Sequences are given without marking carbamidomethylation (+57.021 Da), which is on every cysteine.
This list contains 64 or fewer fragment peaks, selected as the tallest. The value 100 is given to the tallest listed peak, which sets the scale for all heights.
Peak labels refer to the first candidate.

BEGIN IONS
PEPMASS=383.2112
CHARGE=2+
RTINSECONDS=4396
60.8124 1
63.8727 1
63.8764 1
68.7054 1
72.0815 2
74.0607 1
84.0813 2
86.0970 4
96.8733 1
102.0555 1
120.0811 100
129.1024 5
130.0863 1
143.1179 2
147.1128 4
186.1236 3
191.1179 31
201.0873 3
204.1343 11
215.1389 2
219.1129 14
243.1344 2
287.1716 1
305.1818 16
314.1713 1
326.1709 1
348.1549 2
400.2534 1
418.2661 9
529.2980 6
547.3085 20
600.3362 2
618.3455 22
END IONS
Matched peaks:
y_1+ +K 147.1128
y_2+ +G 204.1343
y_3+ +T 305.1818
y_4+ +L 418.2661
y_5+ +E 547.3085
y_6+ +A 618.3455
b_2+ +FA 219.1129
b_3+ +E 348.1549
y_1-H2O+ 129.1024
y_1-NH3+ 130.0863
y_2-H2O+ 186.1236
y_3-H2O+ 287.1716
y_4-H2O+ 400.2534
y_5-H2O+ 529.2980
y_6-H2O+ 600.3362
a_2+ 191.1179
internal AE 201.0873
internal LT 215.1389
internal EL 243.1344
internal AEL 314.1713
imm T 74.0607
imm K-NH3 84.0813
imm L/I 86.0970
imm E 102.0555
imm F 120.0811
Putative peptide: FAELTGK - firm, 99%
Mods: none
Precursor mass error: +1.3 ppm
Cleavages seen: 6 of 6
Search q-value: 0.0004
Stretches of unproven order: none

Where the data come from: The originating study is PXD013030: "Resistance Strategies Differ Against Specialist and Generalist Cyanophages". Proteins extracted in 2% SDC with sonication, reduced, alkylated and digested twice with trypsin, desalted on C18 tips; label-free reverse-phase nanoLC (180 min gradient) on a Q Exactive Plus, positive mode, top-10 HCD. Sample conditions: organism: Synechococcus; treatment: cyanophage infection. Proteolytic enzyme: trypsin. MS2 fragmentation method: HCD.